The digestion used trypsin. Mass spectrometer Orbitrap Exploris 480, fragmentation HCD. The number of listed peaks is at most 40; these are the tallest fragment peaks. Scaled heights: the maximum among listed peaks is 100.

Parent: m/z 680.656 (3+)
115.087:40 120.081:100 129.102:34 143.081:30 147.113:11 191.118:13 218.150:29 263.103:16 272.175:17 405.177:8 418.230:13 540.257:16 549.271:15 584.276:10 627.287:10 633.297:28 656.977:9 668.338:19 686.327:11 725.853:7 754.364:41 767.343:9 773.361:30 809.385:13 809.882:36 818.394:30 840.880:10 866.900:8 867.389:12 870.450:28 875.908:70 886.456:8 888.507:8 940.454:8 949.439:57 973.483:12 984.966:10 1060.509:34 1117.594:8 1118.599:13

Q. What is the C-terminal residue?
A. K, lysine.

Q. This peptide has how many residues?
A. 19 amino acid residues.

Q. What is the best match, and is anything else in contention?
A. AAFDQGDFKSSISHMAEAK - very high

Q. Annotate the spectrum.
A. 120.081 is F immonium, 875.908 is y16(2+), 949.439 is y17(2+), 754.364 is y14(2+), 115.087 is a2, 809.882 is y15-NH3(2+), 1060.509 is y10, 129.102 is y1-H2O, 143.081 is b2, 773.361 is y7, 818.394 is y15(2+), 218.150 is y2, 633.297 is y17(3+), 668.338 is y12(2+), 263.103 is int. FD, 549.271 is y5, 809.385 is y15-H2O(2+), 418.230 is y4, 973.483 is y9, 867.389 is y16-NH3(2+), 686.327 is y6, 147.113 is y1, 984.966 is y18(2+), 584.276 is y16(3+), 656.977 is y18(3+), 866.900 is y16-H2O(2+), 405.177 is b4, 725.853 is y13(2+)